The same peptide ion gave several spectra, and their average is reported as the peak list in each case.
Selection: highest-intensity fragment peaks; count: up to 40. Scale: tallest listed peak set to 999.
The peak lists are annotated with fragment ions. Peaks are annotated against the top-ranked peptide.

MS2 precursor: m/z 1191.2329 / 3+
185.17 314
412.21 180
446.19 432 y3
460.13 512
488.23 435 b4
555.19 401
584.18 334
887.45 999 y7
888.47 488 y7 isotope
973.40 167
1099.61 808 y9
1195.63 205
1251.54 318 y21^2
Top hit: LM[Oxidation]NLGC[Carbamidomethyl]ATGHPSFVM[Oxidation]SC[Carbamidomethyl]SFTNQVIAQLELWK
Confidence: 0.60

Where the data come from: Organism of origin: Zea mays. The fragmentation method was HCD. Fragment masses are of low resolution, good to about 0.5 m/z.